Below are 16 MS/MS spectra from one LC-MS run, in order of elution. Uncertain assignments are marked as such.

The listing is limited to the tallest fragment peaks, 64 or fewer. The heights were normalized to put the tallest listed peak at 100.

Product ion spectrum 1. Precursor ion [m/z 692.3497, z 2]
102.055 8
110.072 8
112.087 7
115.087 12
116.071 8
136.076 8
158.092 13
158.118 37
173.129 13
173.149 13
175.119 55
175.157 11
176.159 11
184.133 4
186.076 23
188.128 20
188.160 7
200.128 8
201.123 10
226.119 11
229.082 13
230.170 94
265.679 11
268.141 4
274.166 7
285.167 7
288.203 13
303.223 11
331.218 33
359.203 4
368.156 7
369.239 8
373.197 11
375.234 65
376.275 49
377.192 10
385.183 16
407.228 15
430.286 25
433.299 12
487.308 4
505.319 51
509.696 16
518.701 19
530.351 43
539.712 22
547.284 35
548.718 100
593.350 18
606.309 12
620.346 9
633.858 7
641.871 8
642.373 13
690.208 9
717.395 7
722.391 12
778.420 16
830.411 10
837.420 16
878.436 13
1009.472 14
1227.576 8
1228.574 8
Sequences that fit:
#1 (tmt)-TVYEDGDSIR (prob. 99%)
Ion assignments:
mz,ion
175.119,y1
288.203,y2
375.234,y3
547.284,y5
331.218,b1
430.286,b2
593.350,b3
722.391,b4
837.420,b5
1009.472,b7
158.092,y1-NH3
303.223,a1
102.055,Imm-E
112.087,Imm-R-NH3
136.076,Imm-Y
230.170,whole tag

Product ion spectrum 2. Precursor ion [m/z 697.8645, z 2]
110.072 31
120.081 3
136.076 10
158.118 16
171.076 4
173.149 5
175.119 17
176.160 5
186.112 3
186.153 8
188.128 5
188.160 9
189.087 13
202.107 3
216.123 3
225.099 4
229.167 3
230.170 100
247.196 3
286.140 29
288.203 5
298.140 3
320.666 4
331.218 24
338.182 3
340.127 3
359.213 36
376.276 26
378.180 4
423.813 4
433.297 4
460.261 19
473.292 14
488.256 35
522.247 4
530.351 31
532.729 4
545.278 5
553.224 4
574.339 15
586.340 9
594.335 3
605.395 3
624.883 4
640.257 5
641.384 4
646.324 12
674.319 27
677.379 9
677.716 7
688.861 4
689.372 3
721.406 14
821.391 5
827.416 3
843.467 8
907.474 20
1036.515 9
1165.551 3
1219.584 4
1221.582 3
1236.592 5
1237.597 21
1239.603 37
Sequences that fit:
#1 (tmt)-EEGEFTD(-h2o)K(tmt) (prob. 90%)
Ion assignments:
mz,ion
376.276,y1
473.292,y2
574.339,y3
721.406,y4
907.474,y6
1036.515,y7
359.213,b1
488.256,b2
545.278,b3
674.319,b4
821.391,b5
331.218,a1
460.261,a2
646.324,a4
688.861,prec-H2O++
120.081,Imm-F
230.170,whole tag

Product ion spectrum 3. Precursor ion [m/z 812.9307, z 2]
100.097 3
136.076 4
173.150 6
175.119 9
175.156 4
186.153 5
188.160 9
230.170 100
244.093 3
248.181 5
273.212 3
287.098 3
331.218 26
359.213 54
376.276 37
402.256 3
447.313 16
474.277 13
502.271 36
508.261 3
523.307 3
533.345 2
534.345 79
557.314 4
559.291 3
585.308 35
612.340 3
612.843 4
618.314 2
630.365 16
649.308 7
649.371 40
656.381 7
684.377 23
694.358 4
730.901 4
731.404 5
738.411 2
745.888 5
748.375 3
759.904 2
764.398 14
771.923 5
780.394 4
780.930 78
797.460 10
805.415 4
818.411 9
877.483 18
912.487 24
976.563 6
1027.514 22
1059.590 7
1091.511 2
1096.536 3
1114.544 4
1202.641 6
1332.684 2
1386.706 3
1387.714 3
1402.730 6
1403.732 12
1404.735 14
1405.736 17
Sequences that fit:
#1 (tmt)-EE(me)M(ox)VLDDSAK(tmt) (prob. 90%)
Ion assignments:
mz,ion
376.276,y1
447.313,y2
534.345,y3
649.371,y4
764.398,y5
877.483,y6
359.213,b1
502.271,b2
649.308,b3
748.375,b4
1091.511,b7
1059.590,y8-CH4SO
1202.641,y9-CH4SO
585.308,b3-CH4SO
684.377,b4-CH4SO
797.460,b5-CH4SO
912.487,b6-CH4SO
1027.514,b7-CH4SO
1114.544,b8-CH4SO
331.218,a1
474.277,a2
780.930,prec-CH4SO++
230.170,whole tag

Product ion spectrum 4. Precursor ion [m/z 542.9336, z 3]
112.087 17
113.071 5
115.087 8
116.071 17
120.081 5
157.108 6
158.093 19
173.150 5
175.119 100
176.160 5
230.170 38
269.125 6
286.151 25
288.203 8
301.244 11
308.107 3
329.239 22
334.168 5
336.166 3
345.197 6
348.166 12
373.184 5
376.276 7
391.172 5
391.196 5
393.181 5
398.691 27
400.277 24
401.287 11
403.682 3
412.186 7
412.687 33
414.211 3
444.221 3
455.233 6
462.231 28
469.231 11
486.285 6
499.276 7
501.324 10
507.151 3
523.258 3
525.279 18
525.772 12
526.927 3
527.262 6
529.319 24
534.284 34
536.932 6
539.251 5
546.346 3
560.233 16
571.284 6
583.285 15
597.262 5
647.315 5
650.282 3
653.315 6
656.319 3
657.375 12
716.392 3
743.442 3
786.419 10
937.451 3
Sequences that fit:
#1 (tmt)-VAEQELLDASER + a calcium ion in place of two protons (+37.947 Da) (site open) (prob. 90%)
Ion assignments:
mz,ion
175.119,y1
391.196,y3
462.231,y4
329.239,b1
400.277,b2
529.319,b3
657.375,b4
937.451,b6
157.108,y1-H2O
158.093,y1-NH3
286.151,y2-H2O
373.184,y3-H2O
444.221,y4-H2O
560.233,y5-NH3
301.244,a1
501.324,a3
536.932,prec-H2O+++
112.087,Imm-R-NH3
230.170,whole tag

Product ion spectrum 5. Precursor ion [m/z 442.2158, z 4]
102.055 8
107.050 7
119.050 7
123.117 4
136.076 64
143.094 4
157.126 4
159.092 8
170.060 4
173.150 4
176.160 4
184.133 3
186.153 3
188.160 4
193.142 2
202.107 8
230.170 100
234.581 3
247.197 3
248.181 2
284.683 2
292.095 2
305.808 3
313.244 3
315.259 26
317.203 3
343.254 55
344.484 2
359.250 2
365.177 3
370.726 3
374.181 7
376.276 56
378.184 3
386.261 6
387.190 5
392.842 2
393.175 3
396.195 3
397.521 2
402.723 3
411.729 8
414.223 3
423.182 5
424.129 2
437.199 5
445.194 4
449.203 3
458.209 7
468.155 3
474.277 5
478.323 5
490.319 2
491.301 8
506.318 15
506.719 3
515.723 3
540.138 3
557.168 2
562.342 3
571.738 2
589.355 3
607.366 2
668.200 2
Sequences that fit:
#1 (tmt)-LYTEDWEADK(tmt) with a potassium ion in place of a proton (+37.956 Da) (unlocalised) (prob. 90%)
Ion assignments:
mz,ion
376.276,y1
491.301,y2
562.342,y3
365.177,y4++
458.209,y5++
515.723,y6++
343.254,b1
506.318,b2
607.366,b3
359.250,y1-NH3
474.277,y2-NH3
449.203,y5-H2O++
506.719,y6-H2O++
571.738,y7-NH3++
589.355,b3-H2O
315.259,a1
478.323,a2
102.055,Imm-E
136.076,Imm-Y
159.092,Imm-W
230.170,whole tag

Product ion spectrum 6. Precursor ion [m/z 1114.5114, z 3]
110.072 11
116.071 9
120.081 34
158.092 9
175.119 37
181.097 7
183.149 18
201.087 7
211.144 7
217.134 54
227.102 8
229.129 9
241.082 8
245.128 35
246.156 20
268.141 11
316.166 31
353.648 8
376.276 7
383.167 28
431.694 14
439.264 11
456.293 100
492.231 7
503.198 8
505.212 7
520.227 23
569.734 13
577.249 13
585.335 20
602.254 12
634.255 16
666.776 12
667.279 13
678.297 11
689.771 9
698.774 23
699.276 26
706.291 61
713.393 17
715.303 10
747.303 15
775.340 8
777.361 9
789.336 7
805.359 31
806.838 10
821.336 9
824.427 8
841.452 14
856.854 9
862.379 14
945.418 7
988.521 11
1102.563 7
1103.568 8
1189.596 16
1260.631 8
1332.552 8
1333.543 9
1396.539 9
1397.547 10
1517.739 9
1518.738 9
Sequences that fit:
#1 (tmt)-DHGEVGM(ox)EEEPFALGAEASNFQQEPIAR with a potassium ion in place of a proton (+37.956 Da) (unlocalised) (prob. 90%)
Ion assignments:
mz,ion
175.119,y1
246.156,y2
456.293,y4
585.335,y5
713.393,y6
841.452,y7
988.521,y8
1102.563,y9
1189.596,y10
1260.631,y11
1517.739,y14
353.648,b4++
805.359,b5
862.379,b6
431.694,b6++
505.212,b7++
569.734,b8++
634.255,b9++
1396.539,b10
698.774,b10++
747.303,b11++
158.092,y1-NH3
229.129,y2-NH3
439.264,y4-NH3
824.427,y7-NH3
689.771,b10-H2O++
183.149,int(PI-CO)
201.087,int(AE)
211.144,int(PI)
217.134,int(PF-CO)
227.102,int(EP)
245.128,int(PF)
316.166,int(PFA)
110.072,Imm-H
120.081,Imm-F
699.276,b10++ iso1
1103.568,y9 iso1
1397.547,b10 iso1
1518.738,y14 iso1

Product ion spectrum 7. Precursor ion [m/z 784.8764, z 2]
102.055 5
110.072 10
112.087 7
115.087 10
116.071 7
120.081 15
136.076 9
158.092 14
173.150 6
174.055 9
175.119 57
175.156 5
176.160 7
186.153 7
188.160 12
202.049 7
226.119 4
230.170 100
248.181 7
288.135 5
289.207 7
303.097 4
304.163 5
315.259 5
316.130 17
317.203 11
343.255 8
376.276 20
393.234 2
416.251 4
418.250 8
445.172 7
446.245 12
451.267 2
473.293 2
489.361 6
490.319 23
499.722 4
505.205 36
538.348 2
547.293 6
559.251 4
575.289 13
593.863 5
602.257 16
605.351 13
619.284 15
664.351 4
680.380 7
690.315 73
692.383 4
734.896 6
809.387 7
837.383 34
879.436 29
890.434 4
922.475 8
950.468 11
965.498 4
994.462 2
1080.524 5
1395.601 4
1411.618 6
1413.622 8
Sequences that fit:
#1 (tmt)-SEEDFLPW(diox)ER (prob. 90%)
Ion assignments:
mz,ion
175.119,y1
304.163,y2
619.284,y4
879.436,y6
994.462,y7
317.203,b1
446.245,b2
575.289,b3
690.315,b4
837.383,b5
950.468,b6
158.092,y1-NH3
505.205,y3-NH3
602.257,y4-NH3
289.207,a1
418.250,a2
547.293,a3
809.387,a5
922.475,a6
288.135,int(PW(diox)-CO)
316.130,int(PW(diox))
445.172,int(PW(diox)E)
102.055,Imm-E
112.087,Imm-R-NH3
120.081,Imm-F
230.170,whole tag

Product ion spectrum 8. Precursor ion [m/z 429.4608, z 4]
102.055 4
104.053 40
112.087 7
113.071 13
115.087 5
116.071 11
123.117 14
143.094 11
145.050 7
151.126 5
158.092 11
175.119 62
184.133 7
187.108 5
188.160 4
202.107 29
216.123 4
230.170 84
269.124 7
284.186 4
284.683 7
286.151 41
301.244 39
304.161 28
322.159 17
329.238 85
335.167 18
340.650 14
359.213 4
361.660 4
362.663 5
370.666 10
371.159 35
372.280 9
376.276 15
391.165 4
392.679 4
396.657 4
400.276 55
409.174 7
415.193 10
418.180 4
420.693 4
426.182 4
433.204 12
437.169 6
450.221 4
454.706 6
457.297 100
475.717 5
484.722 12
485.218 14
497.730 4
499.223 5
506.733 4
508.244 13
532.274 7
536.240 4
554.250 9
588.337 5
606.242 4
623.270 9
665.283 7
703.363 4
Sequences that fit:
#1 (tmt)-VAGMDVELTVEER with a calcium ion in place of two protons (+37.947 Da); the site is not settled (prob. 90%)
Ion assignments:
mz,ion
175.119,y1
304.161,y2
433.204,y3
532.274,y4
506.733,y8++
329.238,b1
400.276,b2
457.297,b3
588.337,b4
703.363,b5
158.092,y1-NH3
286.151,y2-H2O
415.193,y3-H2O
497.730,y8-H2O++
301.244,a1
372.280,a2
102.055,Imm-E
104.053,Imm-M
112.087,Imm-R-NH3
230.170,whole tag

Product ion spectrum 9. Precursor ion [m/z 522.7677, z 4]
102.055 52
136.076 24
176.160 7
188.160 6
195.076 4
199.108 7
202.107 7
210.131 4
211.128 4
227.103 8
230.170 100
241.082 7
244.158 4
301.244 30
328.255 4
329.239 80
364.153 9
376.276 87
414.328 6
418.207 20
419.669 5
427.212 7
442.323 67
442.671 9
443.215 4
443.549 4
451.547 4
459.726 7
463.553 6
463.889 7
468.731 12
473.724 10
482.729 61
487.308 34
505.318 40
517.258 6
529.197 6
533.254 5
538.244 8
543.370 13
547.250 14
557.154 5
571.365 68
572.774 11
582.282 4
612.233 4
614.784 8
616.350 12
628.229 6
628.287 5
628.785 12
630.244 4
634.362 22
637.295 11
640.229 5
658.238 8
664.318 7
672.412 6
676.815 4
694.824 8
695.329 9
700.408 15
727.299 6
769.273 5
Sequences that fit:
#1 (tmt)-VLEEPEEYVVEEK(tmt), carrying a calcium ion in place of two protons (+37.947 Da) at an undetermined site (prob. 90%)
Ion assignments:
mz,ion
376.276,y1
505.318,y2
634.362,y3
694.824,y9++
329.239,b1
442.323,b2
571.365,b3
700.408,b4
487.308,y2-H2O
244.158,y2-H2O++
616.350,y3-H2O
637.295,y8-H2O++
301.244,a1
414.328,a2
543.370,a3
672.412,a4
199.108,int(EP-CO)
227.103,int(EP)
557.154,int(PE(ca)EY)
102.055,Imm-E
136.076,Imm-Y
230.170,whole tag
695.329,y9++ iso1

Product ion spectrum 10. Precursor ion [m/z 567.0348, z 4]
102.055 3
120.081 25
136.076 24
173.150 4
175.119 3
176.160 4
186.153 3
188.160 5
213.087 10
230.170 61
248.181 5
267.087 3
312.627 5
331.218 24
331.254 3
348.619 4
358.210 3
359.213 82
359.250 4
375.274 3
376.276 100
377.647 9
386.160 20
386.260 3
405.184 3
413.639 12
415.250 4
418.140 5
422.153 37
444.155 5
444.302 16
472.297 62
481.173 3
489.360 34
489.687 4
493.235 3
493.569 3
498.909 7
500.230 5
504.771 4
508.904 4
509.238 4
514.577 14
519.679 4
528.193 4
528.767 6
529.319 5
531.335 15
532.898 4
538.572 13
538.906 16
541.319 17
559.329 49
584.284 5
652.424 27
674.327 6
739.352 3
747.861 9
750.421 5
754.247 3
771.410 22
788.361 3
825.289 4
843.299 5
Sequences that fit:
#1 (tmt)-ELSPDFYQPGPDYIK(tmt) with a calcium ion in place of two protons (+37.947 Da); the site is not settled (prob. 90%)
Ion assignments:
mz,ion
376.276,y1
489.360,y2
652.424,y3
528.767,y7++
674.327,y9++
747.861,y10++
359.213,b1
472.297,b2
559.329,b3
771.410,b5
359.250,y1-NH3
584.284,y8-NH3++
739.352,y10-NH3++
541.319,b3-H2O
331.218,a1
444.302,a2
531.335,a3
213.087,int(PD)
102.055,Imm-E
120.081,Imm-F
136.076,Imm-Y
230.170,whole tag

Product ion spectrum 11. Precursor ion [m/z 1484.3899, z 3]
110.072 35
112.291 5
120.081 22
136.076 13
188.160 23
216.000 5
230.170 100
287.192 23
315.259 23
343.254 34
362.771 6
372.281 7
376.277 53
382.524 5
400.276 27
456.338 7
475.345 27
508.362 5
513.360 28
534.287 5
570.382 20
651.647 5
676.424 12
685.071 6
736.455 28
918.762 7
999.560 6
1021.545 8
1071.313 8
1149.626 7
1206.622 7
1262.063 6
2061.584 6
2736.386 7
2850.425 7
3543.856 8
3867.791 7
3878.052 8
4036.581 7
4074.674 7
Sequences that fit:
#1 (tmt)-ILGYTEDQVVSC(cam)DFNSNSHSSTFDAGAGIALNDNFVK(tmt) (prob. 90%)
Ion assignments:
mz,ion
376.277,y1
475.345,y2
736.455,y4
343.254,b1
456.338,b2
513.360,b3
676.424,b4
1021.545,b7
315.259,a1
110.072,Imm-H
120.081,Imm-F
136.076,Imm-Y
230.170,whole tag

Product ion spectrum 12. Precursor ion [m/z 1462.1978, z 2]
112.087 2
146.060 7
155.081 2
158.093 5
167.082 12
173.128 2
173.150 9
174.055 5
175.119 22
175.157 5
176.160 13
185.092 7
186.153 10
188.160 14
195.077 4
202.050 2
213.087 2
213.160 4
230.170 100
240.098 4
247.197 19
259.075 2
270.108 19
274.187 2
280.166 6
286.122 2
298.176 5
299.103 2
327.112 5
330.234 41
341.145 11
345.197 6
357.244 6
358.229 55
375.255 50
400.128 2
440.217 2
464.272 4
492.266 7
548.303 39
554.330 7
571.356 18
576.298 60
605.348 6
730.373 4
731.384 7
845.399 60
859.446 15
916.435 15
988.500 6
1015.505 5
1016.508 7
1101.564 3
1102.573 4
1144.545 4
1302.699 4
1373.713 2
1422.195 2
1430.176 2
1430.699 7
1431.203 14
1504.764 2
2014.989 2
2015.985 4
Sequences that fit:
#1 (tmt)-QW(diox)PGDAVEM(ox)EMATVLEQC(cam)PSIVR (prob. 55%)
#2 (tmt)-QW(diox)PGDAVEMEM(ox)ATVLEQC(cam)PSIVR (prob. 35%)
Positional isomers that this scan does not fully resolve.
Ion assignments, assuming the first:
mz,ion
175.119,y1
274.187,y2
571.356,y5
731.384,y6
859.446,y7
1101.564,y9
358.229,b1
576.298,b2
730.373,b4
845.399,b5
916.435,b6
1015.505,b7
1144.545,b8
158.093,y1-NH3
554.330,y5-NH3
2014.989,y18-CH4SO
330.234,a1
548.303,a2
155.081,int(PG)
167.082,int(PS-H2O)
185.092,int(PS)
213.160,int(VL)
270.108,int(PGD)
280.166,int(PSI-H2O)
298.176,int(PSI)
341.145,int(PGDA)
440.217,int(PGDAV)
112.087,Imm-R-NH3
230.170,whole tag
1102.573,y9 iso1
2015.985,y18-CH4SO iso1

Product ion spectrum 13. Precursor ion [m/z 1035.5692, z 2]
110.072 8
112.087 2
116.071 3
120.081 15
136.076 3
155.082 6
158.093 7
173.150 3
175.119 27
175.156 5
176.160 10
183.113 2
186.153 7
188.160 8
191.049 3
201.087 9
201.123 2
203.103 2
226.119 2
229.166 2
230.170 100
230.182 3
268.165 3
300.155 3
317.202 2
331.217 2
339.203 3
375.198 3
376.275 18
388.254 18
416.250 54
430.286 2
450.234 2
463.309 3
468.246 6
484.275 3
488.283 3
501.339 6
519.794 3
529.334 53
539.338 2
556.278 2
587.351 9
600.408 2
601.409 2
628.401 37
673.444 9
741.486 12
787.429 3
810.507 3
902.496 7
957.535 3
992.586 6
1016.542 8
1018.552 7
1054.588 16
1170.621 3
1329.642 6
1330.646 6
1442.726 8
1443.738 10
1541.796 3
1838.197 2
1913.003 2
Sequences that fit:
#1 (tmt)-WLVLC(cam)N(deam)PGLAEVIAER (prob. 99%)
Ion assignments:
mz,ion
175.119,y1
375.198,y3
488.283,y4
587.351,y5
787.429,y7
957.535,y9
1054.588,y10
1329.642,y12
1442.726,y13
1541.796,y14
416.250,b1
529.334,b2
628.401,b3
741.486,b4
1016.542,b6
1170.621,b8
158.093,y1-NH3
388.254,a1
501.339,a2
600.408,a3
155.082,int(PG)
201.087,int(AE)
268.165,int(PGL)
300.155,int(AEV)
339.203,int(PGLA)
468.246,int(PGLAE)
112.087,Imm-R-NH3
230.170,whole tag
1330.646,y12 iso1
1443.738,y13 iso1

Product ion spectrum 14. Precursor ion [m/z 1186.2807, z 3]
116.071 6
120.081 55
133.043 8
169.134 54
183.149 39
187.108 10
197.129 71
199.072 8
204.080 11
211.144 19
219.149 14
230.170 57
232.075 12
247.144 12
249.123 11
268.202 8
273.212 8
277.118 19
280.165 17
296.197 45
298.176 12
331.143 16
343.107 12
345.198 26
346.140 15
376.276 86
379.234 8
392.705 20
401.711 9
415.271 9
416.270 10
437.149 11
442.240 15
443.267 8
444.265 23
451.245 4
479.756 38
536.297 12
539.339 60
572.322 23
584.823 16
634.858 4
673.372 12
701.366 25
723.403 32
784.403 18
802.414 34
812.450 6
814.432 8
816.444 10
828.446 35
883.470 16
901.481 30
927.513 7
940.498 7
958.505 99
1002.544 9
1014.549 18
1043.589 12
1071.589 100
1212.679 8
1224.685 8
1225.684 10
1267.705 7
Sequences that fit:
#1 (tmt)-DVQETVGLPVVFEC(cam)AVSGSEPISVSW(ox)YK(tmt) (prob. 75%)
#2 another sequence or form (prob. 25%)
Ion assignments:
mz,ion
376.276,y1
539.339,y2
828.446,y4
927.513,y5
1014.549,y6
1224.685,y8
345.198,b1
444.265,b2
572.322,b3
701.366,b4
802.414,b5
901.481,b6
958.505,b7
1071.589,b8
1267.705,b10
723.403,y3-H2O
784.403,b5-H2O
883.470,b6-H2O
940.498,b7-H2O
416.270,a2
673.372,a4
1043.589,a8
169.134,int(PV-CO)
183.149,int(LP-CO)
187.108,int(VS)
197.129,int(PV)
204.080,int(C(cam)A-CO)
211.144,int(LP)
219.149,int(VF-CO)
232.075,int(C(cam)A)
247.144,int(VF)
249.123,int(FE-CO)
277.118,int(FE)
280.165,int(PIS-H2O)
296.197,int(PVV)
298.176,int(PIS)
331.143,int(C(cam)AV)
437.149,int(FEC(cam))
443.267,int(PVVF)
120.081,Imm-F
133.043,Imm-C(cam)
230.170,whole tag
1225.684,y8 iso1

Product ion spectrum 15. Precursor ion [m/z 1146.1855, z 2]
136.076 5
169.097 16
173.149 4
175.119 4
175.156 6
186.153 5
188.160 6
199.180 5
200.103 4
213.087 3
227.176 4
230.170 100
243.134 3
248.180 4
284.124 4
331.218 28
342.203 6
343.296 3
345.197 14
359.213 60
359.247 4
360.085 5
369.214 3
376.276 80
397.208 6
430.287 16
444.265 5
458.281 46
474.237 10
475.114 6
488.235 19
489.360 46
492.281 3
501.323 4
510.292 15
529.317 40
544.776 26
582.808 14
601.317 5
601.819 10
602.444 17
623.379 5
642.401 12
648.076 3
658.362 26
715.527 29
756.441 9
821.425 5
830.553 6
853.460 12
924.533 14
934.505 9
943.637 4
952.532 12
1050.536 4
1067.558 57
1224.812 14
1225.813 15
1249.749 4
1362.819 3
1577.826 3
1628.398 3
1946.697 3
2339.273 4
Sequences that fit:
#1 (tmt)-EVALD(-h2o)NVDPAILDLIIK(tmt) (prob. 85%)
#2 another sequence or form (prob. 15%)
Ion assignments:
mz,ion
376.276,y1
489.360,y2
602.444,y3
715.527,y4
830.553,y5
943.637,y6
1224.812,y9
359.213,b1
458.281,b2
529.317,b3
642.401,b4
853.460,b6
952.532,b7
1067.558,b8
359.247,y1-NH3
1050.536,b8-NH3
331.218,a1
430.287,a2
501.323,a3
924.533,a7
169.097,int(PA)
199.180,int(IL-CO)
213.087,int(DP)
227.176,int(IL)
284.124,int(DPA)
342.203,int(ILD)
397.208,int(DPAI)
510.292,int(PAILD)
623.379,int(PAILDL)
230.170,whole tag
1225.813,y9 iso1

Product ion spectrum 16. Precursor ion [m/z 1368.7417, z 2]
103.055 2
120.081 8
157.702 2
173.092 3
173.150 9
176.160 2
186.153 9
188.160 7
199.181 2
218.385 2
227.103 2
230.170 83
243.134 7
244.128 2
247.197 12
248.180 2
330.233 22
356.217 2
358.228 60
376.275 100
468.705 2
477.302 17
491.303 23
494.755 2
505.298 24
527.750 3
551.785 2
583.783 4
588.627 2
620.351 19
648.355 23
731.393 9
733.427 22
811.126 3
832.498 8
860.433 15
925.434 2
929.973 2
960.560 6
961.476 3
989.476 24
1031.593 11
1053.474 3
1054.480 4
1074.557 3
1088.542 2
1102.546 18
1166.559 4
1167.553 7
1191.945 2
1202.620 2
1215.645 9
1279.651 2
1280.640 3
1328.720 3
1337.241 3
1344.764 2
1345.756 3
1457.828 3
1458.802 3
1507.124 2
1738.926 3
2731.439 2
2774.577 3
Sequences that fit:
#1 (tmt)-QFE(me)M(ox)EELILELAAQVLEDK(tmt) (prob. 90%)
Ion assignments:
mz,ion
376.275,y1
491.303,y2
620.351,y3
733.427,y4
832.498,y5
960.560,y6
1031.593,y7
1344.764,y10
1457.828,y11
358.228,b1
505.298,b2
648.355,b3
1053.474,b6
1166.559,b7
1279.651,b8
731.393,b4-CH4SO
860.433,b5-CH4SO
989.476,b6-CH4SO
1215.645,b8-CH4SO
330.233,a1
477.302,a2
243.134,int(EL)
356.217,int(ELI)
120.081,Imm-F
230.170,whole tag
1054.480,b6 iso1
1345.756,y10 iso1

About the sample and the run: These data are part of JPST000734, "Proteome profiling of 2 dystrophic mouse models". The analysed material came from Mus musculus. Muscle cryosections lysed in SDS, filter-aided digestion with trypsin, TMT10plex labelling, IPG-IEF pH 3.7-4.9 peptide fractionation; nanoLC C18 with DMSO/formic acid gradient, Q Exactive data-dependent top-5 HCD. Sample conditions: strain: C57BL/6 background; material: tibialis anterior muscle; health: mixed: healthy and Duchenne muscular dystrophy models; time: 80 weeks of age; multiplexed genotypes: wild type, mdx, mdx52 (3 mice each); fraction: IEF fraction 17. The proteins underwent trypsin digestion. The fragmentation method was HCD, and the measurements were made on Q Exactive.